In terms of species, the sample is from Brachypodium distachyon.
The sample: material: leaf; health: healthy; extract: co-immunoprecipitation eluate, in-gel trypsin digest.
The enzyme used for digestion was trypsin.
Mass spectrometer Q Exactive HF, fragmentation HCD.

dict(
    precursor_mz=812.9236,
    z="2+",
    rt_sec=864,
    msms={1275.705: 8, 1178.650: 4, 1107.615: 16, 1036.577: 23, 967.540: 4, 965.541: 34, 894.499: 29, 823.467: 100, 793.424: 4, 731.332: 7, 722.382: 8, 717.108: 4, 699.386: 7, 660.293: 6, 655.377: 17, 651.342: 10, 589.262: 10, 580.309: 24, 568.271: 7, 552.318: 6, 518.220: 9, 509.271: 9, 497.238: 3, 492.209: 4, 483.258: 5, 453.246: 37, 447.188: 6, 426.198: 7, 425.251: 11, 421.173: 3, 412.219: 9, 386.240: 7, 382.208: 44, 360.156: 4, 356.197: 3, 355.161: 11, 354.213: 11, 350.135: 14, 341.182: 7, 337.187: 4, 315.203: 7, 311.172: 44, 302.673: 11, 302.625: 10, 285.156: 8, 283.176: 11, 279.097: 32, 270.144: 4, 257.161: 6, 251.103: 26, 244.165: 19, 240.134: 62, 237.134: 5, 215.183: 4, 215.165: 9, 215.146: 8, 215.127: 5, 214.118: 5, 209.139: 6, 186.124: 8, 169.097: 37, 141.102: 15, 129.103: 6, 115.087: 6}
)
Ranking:
  DYAPAAAAAPAPTAAAPK	almost certain, 99%
Mods: none
Formula: C73H113N19O23
Precursor mass error: +4.3 ppm
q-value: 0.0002
Organism: Brachypodium distachyon
Precursor neutral mass: 1623.833 Da
Stretches of unproven order: D1-Y2, P10-A11, P12-A14, P17-K18
Identified fragments: 823.467 = y9; 240.134 = int(APA); 311.172 = int(APAA); 382.208 = int(PAAAA); 169.097 = int(AP); 453.246 = int(PAAAAA); 965.541 = y11; 279.097 = b2; 894.499 = y10; 251.103 = a2; 1036.577 = y12; 244.165 = y2; 655.377 = y7; 1107.615 = y13; 141.102 = int(AP-CO); 350.135 = b3; 589.262 = b6; 518.220 = b5; 412.219 = int(PTAAA); 509.271 = int(PAPTAA); 1275.705 = y15; 285.156 = int(AAAA); 386.240 = y4; 731.332 = b8; 315.203 = y3; 341.182 = int(APTA); 129.103 = y1-H2O; 447.188 = b4; 660.293 = b7; 214.118 = int(AAA); 1178.650 = y14; 337.187 = int(APAP); 270.144 = int(APT)